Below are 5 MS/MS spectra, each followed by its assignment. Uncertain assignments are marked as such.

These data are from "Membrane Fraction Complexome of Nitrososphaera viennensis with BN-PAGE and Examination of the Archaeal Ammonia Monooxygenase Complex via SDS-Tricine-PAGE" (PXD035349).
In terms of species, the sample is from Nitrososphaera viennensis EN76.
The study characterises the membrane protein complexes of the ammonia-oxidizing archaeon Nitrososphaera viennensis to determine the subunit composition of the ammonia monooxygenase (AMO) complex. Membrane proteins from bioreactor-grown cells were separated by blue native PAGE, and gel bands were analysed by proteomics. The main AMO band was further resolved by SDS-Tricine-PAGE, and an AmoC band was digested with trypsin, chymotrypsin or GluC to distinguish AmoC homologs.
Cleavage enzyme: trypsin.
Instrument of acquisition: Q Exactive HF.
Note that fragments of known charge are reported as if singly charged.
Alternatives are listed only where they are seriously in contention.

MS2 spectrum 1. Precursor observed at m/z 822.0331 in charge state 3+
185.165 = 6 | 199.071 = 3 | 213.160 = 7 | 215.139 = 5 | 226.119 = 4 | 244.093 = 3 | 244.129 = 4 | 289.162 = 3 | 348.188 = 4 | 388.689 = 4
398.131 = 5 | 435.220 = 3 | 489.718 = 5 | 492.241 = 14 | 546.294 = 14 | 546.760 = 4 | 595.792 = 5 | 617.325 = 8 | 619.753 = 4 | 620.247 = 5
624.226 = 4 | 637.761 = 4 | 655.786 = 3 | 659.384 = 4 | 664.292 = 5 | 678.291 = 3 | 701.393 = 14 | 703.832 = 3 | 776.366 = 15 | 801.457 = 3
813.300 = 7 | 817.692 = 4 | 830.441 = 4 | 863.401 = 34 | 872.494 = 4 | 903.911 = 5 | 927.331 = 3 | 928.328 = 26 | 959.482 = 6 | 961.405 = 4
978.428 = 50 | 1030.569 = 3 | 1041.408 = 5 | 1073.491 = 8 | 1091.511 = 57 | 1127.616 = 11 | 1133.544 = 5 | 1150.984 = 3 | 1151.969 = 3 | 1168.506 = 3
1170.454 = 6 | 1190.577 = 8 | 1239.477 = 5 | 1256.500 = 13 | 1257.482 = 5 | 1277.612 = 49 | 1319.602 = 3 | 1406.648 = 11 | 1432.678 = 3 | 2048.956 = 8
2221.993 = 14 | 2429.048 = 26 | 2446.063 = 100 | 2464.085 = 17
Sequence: QN[Deamidated]GDNKGDDIESVLDSHFGSSNK, probability 98%
Ions assigned:
185.165 = 6 = internal VL-CO | 199.071 = 3 = ? | 213.160 = 7 = internal VL | 215.139 = 5 = ? | 226.119 = 4 = ? | 244.093 = 3 = b2 | 244.129 = 4 = y2-NH3 | 289.162 = 3 = ? | 348.188 = 4 = y3 | 388.689 = 4 = y7^2
398.131 = 5 = b4-H2O | 435.220 = 3 = y4 | 489.718 = 5 = y9^2 | 492.241 = 14 = y5 | 546.294 = 14 = ? | 546.760 = 4 = ? | 595.792 = 5 = y11^2 | 617.325 = 8 = ? | 619.753 = 4 = ? | 620.247 = 5 = ?
624.226 = 4 = ? | 637.761 = 4 = b12^2 | 655.786 = 3 = ? | 659.384 = 4 = ? | 664.292 = 5 = ? | 678.291 = 3 = b13-H2O^2 | 701.393 = 14 = ? | 703.832 = 3 = y13^2 | 776.366 = 15 = y7 | 801.457 = 3 = ?
813.300 = 7 = b8-NH3 | 817.692 = 4 = ? | 830.441 = 4 = ? | 863.401 = 34 = y8 | 872.494 = 4 = ? | 903.911 = 5 = y17^2 | 927.331 = 3 = ? | 928.328 = 26 = b9-NH3 | 959.482 = 6 = ? | 961.405 = 4 = y9-NH3
978.428 = 50 = y9 | 1030.569 = 3 = ? | 1041.408 = 5 = b10-NH3 | 1073.491 = 8 = ? | 1091.511 = 57 = y10 | 1127.616 = 11 = ? | 1133.544 = 5 = ? | 1150.984 = 3 = b22-NH3^2 | 1151.969 = 3 = ? | 1168.506 = 3 = y22^2
1170.454 = 6 = b11-NH3 | 1190.577 = 8 = y11 | 1239.477 = 5 = ? | 1256.500 = 13 = b12-H2O | 1257.482 = 5 = b12-NH3 | 1277.612 = 49 = y12 | 1319.602 = 3 = ? | 1406.648 = 11 = y13 | 1432.678 = 3 = ? | 2048.956 = 8 = y19
2221.993 = 14 = ? | 2429.048 = 26 = ? | 2446.063 = 100 = ? | 2464.085 = 17 = precursor

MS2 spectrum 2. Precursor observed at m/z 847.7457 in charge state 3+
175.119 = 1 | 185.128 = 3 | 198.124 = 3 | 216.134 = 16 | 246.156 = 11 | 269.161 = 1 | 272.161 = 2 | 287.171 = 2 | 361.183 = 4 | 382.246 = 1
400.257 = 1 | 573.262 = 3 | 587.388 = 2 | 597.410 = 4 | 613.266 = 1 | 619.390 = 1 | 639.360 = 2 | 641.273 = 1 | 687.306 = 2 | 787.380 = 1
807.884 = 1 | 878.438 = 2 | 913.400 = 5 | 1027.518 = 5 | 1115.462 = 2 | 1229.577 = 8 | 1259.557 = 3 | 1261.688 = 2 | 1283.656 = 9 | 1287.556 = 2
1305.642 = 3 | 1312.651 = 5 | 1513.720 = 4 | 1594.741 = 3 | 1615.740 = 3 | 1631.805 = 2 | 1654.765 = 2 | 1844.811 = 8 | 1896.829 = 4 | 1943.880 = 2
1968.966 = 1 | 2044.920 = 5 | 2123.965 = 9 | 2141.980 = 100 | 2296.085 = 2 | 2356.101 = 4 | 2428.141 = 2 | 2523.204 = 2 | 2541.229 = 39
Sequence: IASKPTVGGDRDN[Deamidated]SDQIVNPDDAR, probability 90%
Ions assigned:
175.119 = 1 = y1 | 185.128 = 3 = b2 | 198.124 = 3 = internal SK-H2O | 216.134 = 16 = internal SK | 246.156 = 11 = y2 | 269.161 = 1 = internal ASK-H2O | 272.161 = 2 = b3 | 287.171 = 2 = internal ASK | 361.183 = 4 = y3 | 382.246 = 1 = b4-H2O
400.257 = 1 = b4 | 573.262 = 3 = y5 | 587.388 = 2 = ? | 597.410 = 4 = ? | 613.266 = 1 = ? | 619.390 = 1 = ? | 639.360 = 2 = ? | 641.273 = 1 = ? | 687.306 = 2 = y6 | 787.380 = 1 = ?
807.884 = 1 = ? | 878.438 = 2 = b17^2 | 913.400 = 5 = ? | 1027.518 = 5 = y9 | 1115.462 = 2 = ? | 1229.577 = 8 = y11 | 1259.557 = 3 = ? | 1261.688 = 2 = ? | 1283.656 = 9 = ? | 1287.556 = 2 = ?
1305.642 = 3 = ? | 1312.651 = 5 = b13 | 1513.720 = 4 = ? | 1594.741 = 3 = ? | 1615.740 = 3 = y14 | 1631.805 = 2 = ? | 1654.765 = 2 = ? | 1844.811 = 8 = y17 | 1896.829 = 4 = ? | 1943.880 = 2 = y18
1968.966 = 1 = b19 | 2044.920 = 5 = y19 | 2123.965 = 9 = y20-H2O | 2141.980 = 100 = y20 | 2296.085 = 2 = b22 | 2356.101 = 4 = ? | 2428.141 = 2 = y23 | 2523.204 = 2 = ? | 2541.229 = 39 = precursor

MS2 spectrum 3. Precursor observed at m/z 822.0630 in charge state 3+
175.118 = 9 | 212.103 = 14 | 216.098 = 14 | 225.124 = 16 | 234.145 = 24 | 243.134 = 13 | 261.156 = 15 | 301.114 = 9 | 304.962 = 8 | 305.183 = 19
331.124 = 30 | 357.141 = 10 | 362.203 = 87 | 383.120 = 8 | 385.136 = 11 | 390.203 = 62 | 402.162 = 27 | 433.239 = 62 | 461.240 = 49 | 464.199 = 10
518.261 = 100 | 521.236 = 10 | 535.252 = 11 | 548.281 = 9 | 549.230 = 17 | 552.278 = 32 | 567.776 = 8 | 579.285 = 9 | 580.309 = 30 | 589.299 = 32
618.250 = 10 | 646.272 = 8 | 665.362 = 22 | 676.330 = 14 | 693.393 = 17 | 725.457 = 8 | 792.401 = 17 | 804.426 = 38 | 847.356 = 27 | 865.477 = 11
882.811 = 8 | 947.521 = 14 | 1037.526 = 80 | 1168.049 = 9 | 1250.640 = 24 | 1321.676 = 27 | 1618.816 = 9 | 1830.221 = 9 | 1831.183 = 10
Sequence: TNDAFSPNPAQANVGDTVIW[Trp->Kynurenin]TNK, probability 90%
Ions assigned:
175.118 = 9 = ? | 212.103 = 14 = internal PN | 216.098 = 14 = b2 | 225.124 = 16 = ? | 234.145 = 24 = ? | 243.134 = 13 = ? | 261.156 = 15 = y2 | 301.114 = 9 = internal NDA | 304.962 = 8 = ? | 305.183 = 19 = ?
331.124 = 30 = b3 | 357.141 = 10 = ? | 362.203 = 87 = y3 | 383.120 = 8 = ? | 385.136 = 11 = b4-NH3 | 390.203 = 62 = ? | 402.162 = 27 = b4 | 433.239 = 62 = y7^2 | 461.240 = 49 = ? | 464.199 = 10 = ?
518.261 = 100 = ? | 521.236 = 10 = a5 | 535.252 = 11 = y4-NH3 | 548.281 = 9 = ? | 549.230 = 17 = b5 | 552.278 = 32 = y4 | 567.776 = 8 = ? | 579.285 = 9 = internal PNPAQA | 580.309 = 30 = ? | 589.299 = 32 = ?
618.250 = 10 = b6-H2O | 646.272 = 8 = ? | 665.362 = 22 = y5 | 676.330 = 14 = ? | 693.393 = 17 = ? | 725.457 = 8 = ? | 792.401 = 17 = ? | 804.426 = 38 = ? | 847.356 = 27 = b8 | 865.477 = 11 = y7
882.811 = 8 = ? | 947.521 = 14 = ? | 1037.526 = 80 = y9 | 1168.049 = 9 = ? | 1250.640 = 24 = y11 | 1321.676 = 27 = y12 | 1618.816 = 9 = ? | 1830.221 = 9 = ? | 1831.183 = 10 = ?

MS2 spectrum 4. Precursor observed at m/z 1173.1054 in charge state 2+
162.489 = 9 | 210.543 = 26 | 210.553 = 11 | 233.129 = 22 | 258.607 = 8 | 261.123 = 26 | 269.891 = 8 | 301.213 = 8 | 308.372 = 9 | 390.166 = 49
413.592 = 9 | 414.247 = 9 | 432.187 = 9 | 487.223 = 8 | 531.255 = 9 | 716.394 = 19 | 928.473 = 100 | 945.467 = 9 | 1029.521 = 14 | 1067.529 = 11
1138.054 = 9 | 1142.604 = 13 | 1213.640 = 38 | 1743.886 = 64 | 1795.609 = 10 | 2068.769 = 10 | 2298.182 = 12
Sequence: LVPYEPGNYVALTPN[Deamidated]GIGNVEK, probability 90%
Ions assigned:
162.489 = 9 = ? | 210.543 = 26 = ? | 210.553 = 11 = ? | 233.129 = 22 = internal PY-CO | 258.607 = 8 = ? | 261.123 = 26 = internal PY | 269.891 = 8 = ? | 301.213 = 8 = ? | 308.372 = 9 = ? | 390.166 = 49 = internal PYE
413.592 = 9 = ? | 414.247 = 9 = ? | 432.187 = 9 = internal PGNY | 487.223 = 8 = ? | 531.255 = 9 = internal PGNYV | 716.394 = 19 = y7 | 928.473 = 100 = y9 | 945.467 = 9 = ? | 1029.521 = 14 = y10 | 1067.529 = 11 = ?
1138.054 = 9 = ? | 1142.604 = 13 = y11 | 1213.640 = 38 = y12 | 1743.886 = 64 = y17 | 1795.609 = 10 = ? | 2068.769 = 10 = ? | 2298.182 = 12 = ?

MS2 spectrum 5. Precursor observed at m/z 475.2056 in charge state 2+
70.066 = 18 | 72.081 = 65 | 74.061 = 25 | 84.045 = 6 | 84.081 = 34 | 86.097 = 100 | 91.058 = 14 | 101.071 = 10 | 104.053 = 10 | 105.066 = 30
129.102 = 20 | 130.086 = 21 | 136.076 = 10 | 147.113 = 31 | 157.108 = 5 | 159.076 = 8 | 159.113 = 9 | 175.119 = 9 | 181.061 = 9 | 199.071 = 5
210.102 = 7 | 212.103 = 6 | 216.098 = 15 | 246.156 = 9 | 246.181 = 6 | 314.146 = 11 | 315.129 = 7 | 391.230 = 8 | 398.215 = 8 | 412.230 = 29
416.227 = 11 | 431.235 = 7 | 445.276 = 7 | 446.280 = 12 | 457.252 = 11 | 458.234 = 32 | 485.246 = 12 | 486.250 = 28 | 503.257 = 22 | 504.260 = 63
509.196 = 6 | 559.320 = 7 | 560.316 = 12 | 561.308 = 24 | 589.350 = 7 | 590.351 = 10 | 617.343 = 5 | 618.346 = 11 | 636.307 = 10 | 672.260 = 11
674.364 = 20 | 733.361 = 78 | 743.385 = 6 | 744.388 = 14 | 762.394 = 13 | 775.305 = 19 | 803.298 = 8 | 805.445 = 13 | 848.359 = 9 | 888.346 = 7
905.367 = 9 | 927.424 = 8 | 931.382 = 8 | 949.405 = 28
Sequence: TGDNVYMK and a sodium ion in place of a proton (+21.982 Da), position not fixed by the fragments, probability 65%
Ions assigned:
70.066 = 18 = ? | 72.081 = 65 = Imm-V | 74.061 = 25 = a1 | 84.045 = 6 = ? | 84.081 = 34 = Imm-K-NH3 | 86.097 = 100 = ? | 91.058 = 14 = ? | 101.071 = 10 = ? | 104.053 = 10 = Imm-M | 105.066 = 30 = ?
129.102 = 20 = y1-H2O | 130.086 = 21 = y1-NH3 | 136.076 = 10 = Imm-Y | 147.113 = 31 = y1 | 157.108 = 5 = ? | 159.076 = 8 = b2 | 159.113 = 9 = ? | 175.119 = 9 = ? | 181.061 = 9 = ? | 199.071 = 5 = ?
210.102 = 7 = ? | 212.103 = 6 = ? | 216.098 = 15 = ? | 246.156 = 9 = ? | 246.181 = 6 = ? | 314.146 = 11 = ? | 315.129 = 7 = ? | 391.230 = 8 = ? | 398.215 = 8 = ? | 412.230 = 29 = ?
416.227 = 11 = ? | 431.235 = 7 = ? | 445.276 = 7 = ? | 446.280 = 12 = ? | 457.252 = 11 = ? | 458.234 = 32 = ? | 485.246 = 12 = ? | 486.250 = 28 = ? | 503.257 = 22 = ? | 504.260 = 63 = ?
509.196 = 6 = b5 | 559.320 = 7 = ? | 560.316 = 12 = ? | 561.308 = 24 = ? | 589.350 = 7 = ? | 590.351 = 10 = ? | 617.343 = 5 = ? | 618.346 = 11 = ? | 636.307 = 10 = ? | 672.260 = 11 = b6
674.364 = 20 = ? | 733.361 = 78 = ? | 743.385 = 6 = ? | 744.388 = 14 = ? | 762.394 = 13 = ? | 775.305 = 19 = a7 | 803.298 = 8 = b7 | 805.445 = 13 = ? | 848.359 = 9 = y7 | 888.346 = 7 = ?
905.367 = 9 = ? | 927.424 = 8 = ? | 931.382 = 8 = ? | 949.405 = 28 = precursor